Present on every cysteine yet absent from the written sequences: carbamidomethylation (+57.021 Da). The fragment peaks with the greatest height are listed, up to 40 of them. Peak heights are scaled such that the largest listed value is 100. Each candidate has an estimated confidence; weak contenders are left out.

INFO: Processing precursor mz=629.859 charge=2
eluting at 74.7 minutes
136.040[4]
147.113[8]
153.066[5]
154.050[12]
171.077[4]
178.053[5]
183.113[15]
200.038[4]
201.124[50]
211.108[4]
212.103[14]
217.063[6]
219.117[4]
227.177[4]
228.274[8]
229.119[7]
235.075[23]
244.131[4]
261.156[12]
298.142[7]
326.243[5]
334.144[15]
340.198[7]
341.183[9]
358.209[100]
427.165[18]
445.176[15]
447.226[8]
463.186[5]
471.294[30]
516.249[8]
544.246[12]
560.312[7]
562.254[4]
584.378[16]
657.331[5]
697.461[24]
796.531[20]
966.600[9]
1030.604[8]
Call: EVSM(ox)VIILPNK
Confidence: confident
Molecular formula: C56H99N13O17S
Precursor neutral mass: 1257.703 Da
Annotation: 358.209 y3 | 201.124 a2 | 471.294 y4 | 697.461 y6 | 235.075 int. SM(ox) | 796.531 y7 | 584.378 y5 | 334.144 int. VSM(ox) | 445.176 b4-H2O | 212.103 int. PN | 544.246 b5-H2O | 261.156 y2 | 966.600 y9-CH4SO | 341.183 y3-NH3 | 447.226 int. SM(ox)VI | 147.113 y1 | 1030.604 y9 | 229.119 b2 | 298.142 b3-H2O | 340.198 y3-H2O | 217.063 int. SM(ox)-H2O | 657.331 b6-H2O | 463.186 b4 | 326.243 int. VII | 211.108 b2-H2O | 244.131 y2-NH3 | 562.254 b5 | 227.177 int. II

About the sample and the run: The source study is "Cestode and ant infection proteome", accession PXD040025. Sample: Temnothorax nylanderi. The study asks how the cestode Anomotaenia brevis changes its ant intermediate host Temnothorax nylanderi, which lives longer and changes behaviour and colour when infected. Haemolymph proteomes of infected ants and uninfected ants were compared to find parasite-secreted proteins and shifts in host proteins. The proteins were cleaved with trypsin. Fragment spectra were generated by HCD and measured on Q Exactive HF.